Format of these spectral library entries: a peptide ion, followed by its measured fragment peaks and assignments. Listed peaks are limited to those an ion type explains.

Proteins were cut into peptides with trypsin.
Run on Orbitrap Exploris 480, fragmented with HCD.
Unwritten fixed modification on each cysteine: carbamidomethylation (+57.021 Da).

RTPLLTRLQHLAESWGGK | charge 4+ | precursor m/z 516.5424
1. 129.102[158] (y1-H2O)
2. 130.086[86] (y1-NH3)
3. 147.114[80] (y1)
4. 159.092[146] (imm. W)
5. 204.134[88] (y2)
6. 261.156[213] (y3)
7. 406.248[160] (b10+++)
8. 468.292[68] (b4)
9. 534.264[141] (y5)
10. 539.646[83] (b14+++)
11. 540.336[713] (b9++)
12. 599.866[69] (b10-H2O++)
13. 608.867[1000] (b10++)
14. 663.311[238] (y6)
15. 700.924[70] (b12++)
16. 734.346[378] (y7)
17. 808.965[66] (b14++)
Conf.: 99%

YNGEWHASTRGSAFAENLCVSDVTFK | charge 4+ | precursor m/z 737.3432
1. 120.081[116] (imm. F)
2. 129.102[143] (y1-H2O)
3. 130.086[48] (y1-NH3)
4. 133.043[276] (imm. C(cam))
5. 136.075[347] (imm. Y)
6. 147.113[141] (y1)
7. 244.093[50] (internal-EN)
8. 260.106[57] (b2-H2O)
9. 278.114[77] (b2)
10. 294.181[176] (y2)
11. 335.134[51] (b3)
12. 395.229[247] (y3)
13. 403.183[50] (internal-SDVT)
14. 462.165[59] (internal-CVSD)
15. 464.179[81] (b4)
16. 478.229[60] (y8++)
17. 494.296[161] (y4)
18. 609.323[151] (y5)
19. 696.356[876] (y6)
20. 700.309[58] (b13-H2O++)
21. 709.317[111] (b13++)
22. 759.323[69] (a6)
23. 774.340[79] (b14-NH3++)
24. 782.848[274] (b14++)
25. 783.350[324] (b14++ 13C)
26. 787.315[103] (b6)
27. 795.424[820] (y7)
28. 809.861[70] (b15-NH3++)
29. 818.368[508] (b15++)
30. 882.889[666] (b16++)
31. 930.907[71] (b17-H2O++)
32. 931.401[254] (b17-NH3++)
33. 938.422[58] (y8-NH3)
34. 939.910[1000] (b17++)
35. 955.455[598] (y8)
36. 996.449[164] (b18++)
37. 1068.542[65] (y9)
Conf.: 99%